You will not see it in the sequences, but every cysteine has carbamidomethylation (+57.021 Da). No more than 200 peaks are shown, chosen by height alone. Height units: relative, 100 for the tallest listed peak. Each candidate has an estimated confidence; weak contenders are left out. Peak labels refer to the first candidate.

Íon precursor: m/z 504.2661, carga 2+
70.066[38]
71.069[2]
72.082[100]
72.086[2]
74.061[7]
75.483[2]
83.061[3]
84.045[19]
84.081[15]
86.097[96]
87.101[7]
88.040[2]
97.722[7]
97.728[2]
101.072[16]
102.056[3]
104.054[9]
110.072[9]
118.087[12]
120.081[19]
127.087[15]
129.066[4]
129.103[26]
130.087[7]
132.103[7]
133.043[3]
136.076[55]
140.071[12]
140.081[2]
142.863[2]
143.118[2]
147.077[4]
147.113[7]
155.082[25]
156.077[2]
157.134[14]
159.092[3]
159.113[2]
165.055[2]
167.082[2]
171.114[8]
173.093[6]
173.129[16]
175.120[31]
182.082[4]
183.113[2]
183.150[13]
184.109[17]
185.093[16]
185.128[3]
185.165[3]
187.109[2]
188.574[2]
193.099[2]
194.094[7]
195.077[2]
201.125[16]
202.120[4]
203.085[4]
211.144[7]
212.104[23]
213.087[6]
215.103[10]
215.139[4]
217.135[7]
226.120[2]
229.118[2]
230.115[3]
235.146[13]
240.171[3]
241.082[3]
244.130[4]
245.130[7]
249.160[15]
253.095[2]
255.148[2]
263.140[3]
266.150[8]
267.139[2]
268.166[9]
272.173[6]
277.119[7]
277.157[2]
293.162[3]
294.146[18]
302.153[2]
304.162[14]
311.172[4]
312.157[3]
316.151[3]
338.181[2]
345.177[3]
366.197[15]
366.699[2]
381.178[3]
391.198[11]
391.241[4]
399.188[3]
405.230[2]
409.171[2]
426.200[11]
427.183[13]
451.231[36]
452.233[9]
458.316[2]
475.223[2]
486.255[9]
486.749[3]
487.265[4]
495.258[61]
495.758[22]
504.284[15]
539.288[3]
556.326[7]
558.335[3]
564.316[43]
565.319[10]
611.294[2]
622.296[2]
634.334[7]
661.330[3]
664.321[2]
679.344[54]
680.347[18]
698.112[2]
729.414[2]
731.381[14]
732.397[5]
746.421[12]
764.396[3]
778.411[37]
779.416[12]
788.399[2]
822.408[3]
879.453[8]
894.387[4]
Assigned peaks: 175.12 y1 | 304.16 y2 | 451.23 y3 | 564.32 y4 | 679.34 y5 | 778.41 y6 | 879.45 y7 | 230.12 b2 | 661.33 y5-H2O | 212.10 b2-H2O | 213.09 b2-NH3 | 311.17 b3-H2O | 312.16 b3-NH3 | 426.20 b4-H2O | 427.18 b4-NH3 | 539.29 b5-H2O | 101.07 a1 | 202.12 a2 | 495.26 precursor-H2O²⁺ | 173.13 int. TV-CO | 183.11 int. TV-H2O | 187.11 int. VD-CO | 201.13 int. TV | 215.10 int. VD | 229.12 int. DL | 277.12 int. FE | 316.15 int. TVD | 72.08 Imm-V | 74.06 Imm-T | 84.05 Imm-E-H2O | 86.10 Imm-L/I | 88.04 Imm-D | 102.06 Imm-E | 120.08 Imm-F | 87.10 Imm-L/I 13C | 452.23 y3 13C | 495.76 precursor-H2O²⁺ 13C | 565.32 y4 13C | 680.35 y5 13C | 779.42 y6 13C
ID: QTVDLFER, 99%
Modified residues: none
Elemental formula: C44H70N12O15
Calculated mass: 1006.5084 Da
Precursor error: +9.2 ppm
Matched intensity: 53%
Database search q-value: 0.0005
Species: Nematostella vectensis
Residues whose order the peaks leave open: none

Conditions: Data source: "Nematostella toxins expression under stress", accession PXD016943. Sample origin: Nematostella vectensis. Recorded for this sample: material: whole polyps (3 females pooled); strain: North Carolina population; treatment: control (20 °C, normal conditions). The sample was digested using trypsin. Instrument used: Q Exactive. Fragmentation used: HCD.